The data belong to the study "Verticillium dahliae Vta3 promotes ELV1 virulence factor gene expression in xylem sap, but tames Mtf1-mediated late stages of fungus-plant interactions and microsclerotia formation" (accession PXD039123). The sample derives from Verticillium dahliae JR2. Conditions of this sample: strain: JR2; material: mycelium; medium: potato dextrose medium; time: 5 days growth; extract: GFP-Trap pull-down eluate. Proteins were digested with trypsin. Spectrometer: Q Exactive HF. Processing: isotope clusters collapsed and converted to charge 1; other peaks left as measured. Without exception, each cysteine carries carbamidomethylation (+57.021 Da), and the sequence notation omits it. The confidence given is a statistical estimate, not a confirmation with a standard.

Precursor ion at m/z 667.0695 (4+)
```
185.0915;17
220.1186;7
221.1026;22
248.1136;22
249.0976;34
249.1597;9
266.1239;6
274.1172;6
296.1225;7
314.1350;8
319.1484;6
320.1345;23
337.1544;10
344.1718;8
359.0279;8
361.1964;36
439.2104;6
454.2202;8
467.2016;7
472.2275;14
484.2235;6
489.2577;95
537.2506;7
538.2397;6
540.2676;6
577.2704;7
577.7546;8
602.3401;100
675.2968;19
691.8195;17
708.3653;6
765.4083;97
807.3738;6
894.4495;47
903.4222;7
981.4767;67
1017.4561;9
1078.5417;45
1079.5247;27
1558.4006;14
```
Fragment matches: y4 at 602.3401, y5 at 765.4083, y3 at 489.2577, y7 at 981.4767, y6 at 894.4495, y8 at 1078.5417, y2 at 361.1964, b2-17 at 249.0976, b3-17 at 320.1345, b2-18 at 248.1136, b6-17 at 675.2968, b12-17^2+ at 691.8195, int(PS) at 185.0915, y3-17 at 472.2275, b9-17 at 1017.4561, y2-17 at 344.1718, int(PSE) at 314.1350, b10-17^2+ at 577.7546, b5-18 at 537.2506, b8-17 at 903.4222, b10-18^2+ at 577.2704, int(PSE-18) at 296.1225, b4-17 at 467.2016, b5-17 at 538.2397, b2 at 266.1239, b3-18 at 319.1484, b4 at 484.2235, y6-17^2+ at 439.2104, y13-18^2+ at 807.3738
Likeliest peptide: QHAFAHIDNHLDSTPSEYIQWR
Estimated probability: 0.90
Mods: none | Molecular formula: C119H169N35O36 | Theoretical neutral mass: 2664.2469 Da | Intensity explained: 86% | Cleavages seen: 9 of 21 | Measured neutral mass: 2664.249 Da | Order not fixed by the main ion series: Q1-H2, A3-F4, A5-T14, W21-R22